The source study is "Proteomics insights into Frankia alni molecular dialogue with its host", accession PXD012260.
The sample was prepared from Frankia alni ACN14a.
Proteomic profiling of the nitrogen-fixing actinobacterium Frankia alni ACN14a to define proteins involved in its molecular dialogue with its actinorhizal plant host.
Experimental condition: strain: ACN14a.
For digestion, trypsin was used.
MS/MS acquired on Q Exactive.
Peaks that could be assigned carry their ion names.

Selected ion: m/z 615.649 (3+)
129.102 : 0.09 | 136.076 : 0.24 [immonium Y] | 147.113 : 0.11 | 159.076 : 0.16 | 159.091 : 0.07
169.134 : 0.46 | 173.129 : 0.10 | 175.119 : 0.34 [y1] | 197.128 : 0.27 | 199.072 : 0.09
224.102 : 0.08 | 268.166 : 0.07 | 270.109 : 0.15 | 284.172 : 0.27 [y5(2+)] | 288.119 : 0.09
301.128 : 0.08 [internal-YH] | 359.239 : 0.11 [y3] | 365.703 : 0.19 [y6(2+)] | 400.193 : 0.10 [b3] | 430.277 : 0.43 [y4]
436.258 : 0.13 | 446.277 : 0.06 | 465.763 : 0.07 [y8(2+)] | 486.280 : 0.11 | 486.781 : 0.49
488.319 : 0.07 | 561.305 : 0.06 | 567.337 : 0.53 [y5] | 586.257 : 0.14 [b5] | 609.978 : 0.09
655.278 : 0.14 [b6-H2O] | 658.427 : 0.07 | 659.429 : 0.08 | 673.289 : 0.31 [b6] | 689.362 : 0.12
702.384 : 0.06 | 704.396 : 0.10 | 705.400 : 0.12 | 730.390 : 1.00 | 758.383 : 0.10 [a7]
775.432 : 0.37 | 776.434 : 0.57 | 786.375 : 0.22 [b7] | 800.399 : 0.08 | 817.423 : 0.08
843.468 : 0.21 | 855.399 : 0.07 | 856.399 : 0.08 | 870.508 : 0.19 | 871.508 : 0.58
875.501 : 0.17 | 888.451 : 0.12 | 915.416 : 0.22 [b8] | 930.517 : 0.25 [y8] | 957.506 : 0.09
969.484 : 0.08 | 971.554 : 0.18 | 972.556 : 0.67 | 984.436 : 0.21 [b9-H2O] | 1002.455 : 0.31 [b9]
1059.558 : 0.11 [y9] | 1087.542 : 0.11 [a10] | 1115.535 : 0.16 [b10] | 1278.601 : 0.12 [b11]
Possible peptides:
  RQN(deam)GESLESIYHAAIR (fairly high, 95%)
Explained intensity: 38%
Bonds covered: 11 of 15
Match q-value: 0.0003
Observed mass: 1843.925 Da
Residues whose order the peaks leave open: R1-N3, G4-E5, A14-I15